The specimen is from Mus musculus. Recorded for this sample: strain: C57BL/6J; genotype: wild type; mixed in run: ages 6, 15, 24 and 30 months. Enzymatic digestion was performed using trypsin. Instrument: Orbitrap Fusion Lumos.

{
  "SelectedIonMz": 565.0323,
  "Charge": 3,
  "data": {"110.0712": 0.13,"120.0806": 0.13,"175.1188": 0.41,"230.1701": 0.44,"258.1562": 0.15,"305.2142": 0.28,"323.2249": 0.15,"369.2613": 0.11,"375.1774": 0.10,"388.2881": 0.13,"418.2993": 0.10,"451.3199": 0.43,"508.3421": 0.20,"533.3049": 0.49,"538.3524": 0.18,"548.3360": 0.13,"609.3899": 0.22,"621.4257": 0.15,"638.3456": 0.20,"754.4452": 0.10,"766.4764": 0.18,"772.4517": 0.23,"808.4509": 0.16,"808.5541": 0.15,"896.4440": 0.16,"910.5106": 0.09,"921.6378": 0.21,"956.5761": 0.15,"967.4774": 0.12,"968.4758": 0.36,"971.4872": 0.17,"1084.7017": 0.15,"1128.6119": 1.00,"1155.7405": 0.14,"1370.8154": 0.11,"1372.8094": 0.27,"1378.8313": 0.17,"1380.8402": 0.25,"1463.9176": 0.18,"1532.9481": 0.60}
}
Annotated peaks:
- y1, 451.3199
- y2, 538.3524
- y3, 609.3899
- y4, 772.4517
- y4+++, 258.1562
- y6, 956.5761
- b1++, 369.2613
- b2, 808.5541
- b3, 921.6378
- b4, 1084.7017
- b5, 1155.7405
- y4-H2O, 754.4452
- intact tag, 305.2142
Potential peptides:
* (tmtpro)-K(tmtpro)ALYASK(tmtpro)	almost certain, 99%
Mods: a TMTpro tag on the N-terminus, a TMTpro tag on K1 and a TMTpro tag on K7; Molecular formula: C60[13C]21H136N12[15N]6O19; Calculated monoisotopic mass: 1692.0756 Da; Mass error: -0.3 ppm; From protein: 6-phosphogluconate dehydrogenase, decarboxylating (Pgd, Q9DCD0); Protein positions: 325-331; Taxon: Mus musculus; Measured neutral mass: 1692.075 Da